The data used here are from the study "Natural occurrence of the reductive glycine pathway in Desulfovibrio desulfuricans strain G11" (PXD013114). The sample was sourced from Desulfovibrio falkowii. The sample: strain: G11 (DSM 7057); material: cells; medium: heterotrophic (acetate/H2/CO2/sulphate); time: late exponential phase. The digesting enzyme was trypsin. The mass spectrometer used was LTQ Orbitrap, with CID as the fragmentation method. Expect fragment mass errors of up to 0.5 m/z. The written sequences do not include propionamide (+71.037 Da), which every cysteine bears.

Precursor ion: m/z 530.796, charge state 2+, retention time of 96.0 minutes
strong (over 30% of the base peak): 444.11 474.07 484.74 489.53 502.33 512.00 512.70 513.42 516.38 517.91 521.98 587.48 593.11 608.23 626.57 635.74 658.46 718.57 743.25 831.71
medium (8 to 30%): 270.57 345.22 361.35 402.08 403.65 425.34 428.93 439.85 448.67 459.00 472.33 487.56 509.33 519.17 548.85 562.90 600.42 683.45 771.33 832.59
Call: TQLMAILDR
ID confidence: 0.99
Modifications: none
Elemental formula: C45H81N13O14S
Bonds covered: 5 of 8
Source protein: DUF465 domain-containing protein (Defa_02930, A0ABQ0E5B4)
Precursor neutral mass: 1059.577 Da
Labelled peaks:
y7	831.71
y5	587.48
prec-H2O 2+	521.98
b6	658.46
y4	516.38
y6	718.57
y7 isotope	832.59